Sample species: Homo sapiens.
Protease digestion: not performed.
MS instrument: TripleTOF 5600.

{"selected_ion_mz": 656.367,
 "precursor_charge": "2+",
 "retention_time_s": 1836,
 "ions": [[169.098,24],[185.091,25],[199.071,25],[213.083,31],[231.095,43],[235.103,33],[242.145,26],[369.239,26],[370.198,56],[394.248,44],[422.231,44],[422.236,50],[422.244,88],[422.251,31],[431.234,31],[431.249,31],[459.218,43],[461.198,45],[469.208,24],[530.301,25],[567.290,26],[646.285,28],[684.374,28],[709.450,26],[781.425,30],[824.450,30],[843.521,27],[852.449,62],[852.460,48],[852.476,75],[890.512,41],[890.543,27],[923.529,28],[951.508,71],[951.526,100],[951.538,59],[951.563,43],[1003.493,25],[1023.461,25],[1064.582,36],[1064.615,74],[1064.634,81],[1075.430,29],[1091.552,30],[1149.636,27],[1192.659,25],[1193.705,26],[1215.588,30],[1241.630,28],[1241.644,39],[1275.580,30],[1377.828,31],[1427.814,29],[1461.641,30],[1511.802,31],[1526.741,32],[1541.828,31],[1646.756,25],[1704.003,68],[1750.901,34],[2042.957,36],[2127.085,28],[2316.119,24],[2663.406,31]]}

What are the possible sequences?
APPGVPIGYVIQT
Posterior probability: 99%

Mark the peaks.
951.53 = b(10), 1064.62 = b(11), 422.24 = b(5), 852.46 = b(9), 231.10 = y(2)-NH3, 890.51 = y(8), 923.53 = a(10), 1192.66 = b(12), 169.10 = b(2)